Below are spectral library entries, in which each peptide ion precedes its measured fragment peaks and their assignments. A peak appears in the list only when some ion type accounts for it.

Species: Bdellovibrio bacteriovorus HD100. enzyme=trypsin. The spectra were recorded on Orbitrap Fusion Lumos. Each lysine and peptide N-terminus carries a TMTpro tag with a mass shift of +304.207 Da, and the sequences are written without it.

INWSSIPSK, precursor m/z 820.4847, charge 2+
301.128 / 30 <NW internal>
305.214 / 126 <cleaved tag>
390.304 / 111 <a1+>
418.298 / 190 <b1+>
451.320 / 181 <y1+>
532.341 / 125 <b2+>
538.352 / 51 <y2+>
635.404 / 999 <y3+>
690.424 / 60 <a3+>
718.421 / 91 <b3+>
748.488 / 77 <y4+>
805.451 / 117 <b4+>
835.523 / 93 <y5+>
874.475 / 84 <b5-H2O+>
892.482 / 261 <b5+>
922.547 / 116 <y6+>
977.576 / 61 <a6+>
987.554 / 117 <b6-H2O+>
1005.568 / 256 <b6+>
Confidence: near certain, 99%

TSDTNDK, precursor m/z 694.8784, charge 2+
305.214 / 344 <cleaved tag>
378.266 / 64 <a1+>
406.261 / 360 <b1+>
451.319 / 999 <y1+>
493.295 / 119 <b2+>
566.346 / 165 <y2+>
608.321 / 833 <b3+>
680.389 / 185 <y3+>
685.872 / 329 <parent-H2O++>
709.368 / 173 <b4+>
781.437 / 599 <y4+>
823.413 / 165 <b5+>
896.464 / 186 <y5+>
938.438 / 776 <b6+>
983.495 / 352 <y6+>
Confidence: near certain, 99%

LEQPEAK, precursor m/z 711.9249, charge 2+
305.214 / 125 <cleaved tag>
390.303 / 157 <a1+>
418.298 / 247 <b1+>
451.320 / 218 <y1+>
519.348 / 51 <a2+>
522.357 / 265 <y2+>
547.340 / 445 <b2+>
647.403 / 122 <a3+>
651.399 / 47 <y3+>
675.399 / 591 <b3+>
702.923 / 61 <parent-H2O++>
703.411 / 60 <parent-NH3++>
748.451 / 999 <y4+>
858.505 / 81 <y5-H2O+>
859.487 / 134 <y5-NH3+>
876.508 / 117 <y5+>
901.492 / 180 <b5+>
944.539 / 45 <a6+>
972.533 / 129 <b6+>
1005.552 / 175 <y6+>
Confidence: near certain, 99%

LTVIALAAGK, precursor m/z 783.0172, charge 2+
305.214 / 437 <cleaved tag>
390.303 / 345 <a1+>
418.298 / 928 <b1+>
451.319 / 372 <y1+>
508.341 / 589 <y2+>
519.346 / 593 <b2+>
579.378 / 618 <y3+>
590.419 / 149 <a3+>
600.405 / 205 <b3-H2O+>
618.414 / 862 <b3+>
650.415 / 675 <y4+>
731.498 / 851 <b4+>
763.499 / 501 <y5+>
802.535 / 999 <b5+>
834.536 / 652 <y6+>
915.619 / 576 <b6+>
947.620 / 432 <y7+>
986.658 / 489 <b7+>
1046.685 / 148 <y8+>
1057.694 / 294 <b8+>
1147.735 / 300 <y9+>
Confidence: near certain, 99%

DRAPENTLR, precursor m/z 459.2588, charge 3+
175.119 / 673 <y1+>
271.176 / 92 <y2-NH3+>
288.202 / 98 <y2+>
288.675 / 309 <b2++>
305.215 / 96 <cleaved tag>
324.192 / 96 <b3++>
365.197 / 216 <y6++>
420.240 / 197 <b1+>
437.235 / 140 <b5++>
478.766 / 789 <y8++>
494.261 / 364 <b6++>
503.294 / 382 <y4+>
535.780 / 93 <b7-H2O++>
544.784 / 341 <b7++>
559.315 / 368 <b2-NH3+>
630.353 / 271 <b3-NH3+>
632.334 / 288 <y5+>
712.358 / 98 <y6-NH3+>
729.387 / 999 <y6+>
800.424 / 572 <y7+>
Confidence: near certain, 99%